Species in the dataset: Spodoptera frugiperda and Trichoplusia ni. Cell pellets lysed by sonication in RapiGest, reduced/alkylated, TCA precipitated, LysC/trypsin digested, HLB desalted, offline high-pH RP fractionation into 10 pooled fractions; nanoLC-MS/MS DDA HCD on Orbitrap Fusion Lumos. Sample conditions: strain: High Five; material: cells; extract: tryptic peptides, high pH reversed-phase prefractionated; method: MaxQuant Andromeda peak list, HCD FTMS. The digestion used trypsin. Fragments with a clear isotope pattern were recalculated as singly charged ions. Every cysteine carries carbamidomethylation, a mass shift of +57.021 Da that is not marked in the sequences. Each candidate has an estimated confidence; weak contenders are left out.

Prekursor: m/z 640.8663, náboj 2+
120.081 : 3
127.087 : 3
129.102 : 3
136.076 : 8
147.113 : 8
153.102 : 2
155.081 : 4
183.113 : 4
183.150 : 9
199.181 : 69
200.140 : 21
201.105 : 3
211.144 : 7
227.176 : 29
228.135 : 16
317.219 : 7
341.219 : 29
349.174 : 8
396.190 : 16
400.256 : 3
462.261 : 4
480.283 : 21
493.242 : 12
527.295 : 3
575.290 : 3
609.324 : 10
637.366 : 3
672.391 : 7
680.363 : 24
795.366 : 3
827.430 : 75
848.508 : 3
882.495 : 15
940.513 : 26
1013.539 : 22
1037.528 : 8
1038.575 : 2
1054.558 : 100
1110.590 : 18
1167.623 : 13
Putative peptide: LINIFAEYGIK
Match probability: 0.99
Molecular formula: C62H97N13O16 | Calculated mass: 1279.7176 Da | Error: +0.3 ppm | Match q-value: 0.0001 | Protein: Transaldolase (LOC113508324, A0A7E5X3X2) | Species: Trichoplusia ni | Neutral mass: 1279.718 Da
Peak annotations:
120.08  Imm-F
129.10  y1-H2O
136.08  Imm-Y
147.11  y1
199.18  a2
200.14  internal IN-CO
227.18  b2
228.14  internal IN
317.22  y3
341.22  b3
480.28  y4
609.32  y5
680.36  y6
827.43  y7
940.51  y8
1037.53  y9-NH3
1054.56  y9